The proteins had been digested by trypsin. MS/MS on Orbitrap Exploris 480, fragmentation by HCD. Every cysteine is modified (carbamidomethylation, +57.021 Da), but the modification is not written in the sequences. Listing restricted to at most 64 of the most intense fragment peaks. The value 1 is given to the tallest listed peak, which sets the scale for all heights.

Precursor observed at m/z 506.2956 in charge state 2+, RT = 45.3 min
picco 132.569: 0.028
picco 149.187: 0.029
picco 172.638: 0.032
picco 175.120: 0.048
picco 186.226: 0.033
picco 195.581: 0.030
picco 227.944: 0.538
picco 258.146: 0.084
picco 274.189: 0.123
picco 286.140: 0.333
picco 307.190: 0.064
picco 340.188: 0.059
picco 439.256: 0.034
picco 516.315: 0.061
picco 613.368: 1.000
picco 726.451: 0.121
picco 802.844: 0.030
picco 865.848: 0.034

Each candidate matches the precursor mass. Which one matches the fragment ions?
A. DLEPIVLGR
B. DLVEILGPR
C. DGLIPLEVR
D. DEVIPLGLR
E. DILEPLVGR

Candidate C. b and y ions matched: 1 for A, 1 for B, 7 for C, 1 for D and 1 for E.

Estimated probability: 99%
Matched peaks: 175.120 = y1, 274.189 = y2, 516.315 = y4, 613.368 = y5, 307.190 = y5^2, 726.451 = y6, 286.140 = b3, 258.146 = a3, 340.188 = int. PLE, 439.256 = int. PLEV